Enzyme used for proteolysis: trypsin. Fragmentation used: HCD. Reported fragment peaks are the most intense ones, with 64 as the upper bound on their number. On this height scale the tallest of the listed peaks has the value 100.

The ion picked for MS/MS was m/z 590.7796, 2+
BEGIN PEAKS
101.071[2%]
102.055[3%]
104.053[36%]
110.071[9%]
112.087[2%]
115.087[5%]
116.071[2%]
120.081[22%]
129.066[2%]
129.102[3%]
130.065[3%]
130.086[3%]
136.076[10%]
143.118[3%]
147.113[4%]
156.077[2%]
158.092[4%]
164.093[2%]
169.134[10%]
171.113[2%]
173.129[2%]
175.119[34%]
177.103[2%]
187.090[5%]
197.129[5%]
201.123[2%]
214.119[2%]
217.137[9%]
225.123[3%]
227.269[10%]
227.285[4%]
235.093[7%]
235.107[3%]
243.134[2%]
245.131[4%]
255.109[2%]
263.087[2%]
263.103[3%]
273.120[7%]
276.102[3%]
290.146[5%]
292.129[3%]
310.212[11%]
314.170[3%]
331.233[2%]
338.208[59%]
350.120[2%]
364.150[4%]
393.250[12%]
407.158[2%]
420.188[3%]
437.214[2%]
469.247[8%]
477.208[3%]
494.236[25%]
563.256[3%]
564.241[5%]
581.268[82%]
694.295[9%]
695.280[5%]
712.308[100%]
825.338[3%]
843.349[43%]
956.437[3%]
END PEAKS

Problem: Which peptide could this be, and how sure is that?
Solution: [Gln->pyro-Glu]-QLLMMSGFDR [99%]

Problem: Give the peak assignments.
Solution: 175.119: y1, 290.146: y2, 437.214: y3, 494.236: y4, 581.268: y5, 712.308: y6, 843.349: y7, 956.437: y8, 225.123: b2, 338.208: b3, 469.247: b4, 158.092: y1-NH3, 273.120: y2-NH3, 420.188: y3-NH3, 477.208: y4-NH3, 563.256: y5-H2O, 564.241: y5-NH3, 694.295: y6-H2O, 695.280: y6-NH3, 825.338: y7-H2O, 197.129: a2, 310.212: a3, 217.137: internal LM-CO, 235.093: internal MM-CO, 235.107: internal FD-CO, 245.131: internal LM, 263.087: internal MM, 263.103: internal FD, 276.102: internal MSG, 292.129: internal SGF, 350.120: internal MMS, 407.158: internal SGFD, 101.071: immonium Q, 104.053: immonium M, 112.087: immonium R-NH3, 120.081: immonium F